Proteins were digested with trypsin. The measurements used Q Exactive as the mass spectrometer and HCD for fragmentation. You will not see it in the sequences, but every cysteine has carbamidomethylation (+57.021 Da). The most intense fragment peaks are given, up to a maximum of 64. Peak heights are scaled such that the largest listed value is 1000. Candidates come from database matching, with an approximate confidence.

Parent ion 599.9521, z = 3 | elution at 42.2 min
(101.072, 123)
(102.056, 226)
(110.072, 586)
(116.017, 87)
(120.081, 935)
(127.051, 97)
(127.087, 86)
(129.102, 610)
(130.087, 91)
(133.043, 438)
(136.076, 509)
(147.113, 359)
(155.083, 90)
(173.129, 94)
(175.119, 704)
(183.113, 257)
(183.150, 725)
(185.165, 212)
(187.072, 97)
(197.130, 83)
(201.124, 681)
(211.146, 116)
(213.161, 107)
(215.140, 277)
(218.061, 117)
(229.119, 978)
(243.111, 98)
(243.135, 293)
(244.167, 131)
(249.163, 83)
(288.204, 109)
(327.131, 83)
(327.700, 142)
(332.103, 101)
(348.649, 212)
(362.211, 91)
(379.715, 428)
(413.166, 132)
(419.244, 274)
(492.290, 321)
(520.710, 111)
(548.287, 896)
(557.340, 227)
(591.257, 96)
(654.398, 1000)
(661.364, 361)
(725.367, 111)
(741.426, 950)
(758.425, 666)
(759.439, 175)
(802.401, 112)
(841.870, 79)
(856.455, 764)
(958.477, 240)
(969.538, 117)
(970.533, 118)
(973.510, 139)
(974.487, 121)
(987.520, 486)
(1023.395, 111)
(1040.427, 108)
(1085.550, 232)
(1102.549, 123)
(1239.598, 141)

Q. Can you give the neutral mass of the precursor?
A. Evaluating 3 × (m/z − 1.00728) gives 1796.834 Da.

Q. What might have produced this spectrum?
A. {"CGNQVHETNPLEMLR": 0.99}

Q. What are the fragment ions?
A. 101.072 -> immonium Q, 102.056 -> immonium E, 110.072 -> immonium H, 133.043 -> a(1), 175.119 -> y(1), 218.061 -> b(2), 288.204 -> y(2), 332.103 -> b(3), 348.649 -> b(6) 2+, 379.715 -> y(6) 2+, 413.166 -> b(7) 2+, 419.244 -> y(3), 520.710 -> b(9) 2+, 548.287 -> y(4), 661.364 -> y(5), 725.367 -> y(12)-NH3 2+, 758.425 -> y(6), 973.510 -> y(8), 1023.395 -> b(9)-NH3, 1040.427 -> b(9), 1085.550 -> y(9)-NH3, 1102.549 -> y(9), 1239.598 -> y(10)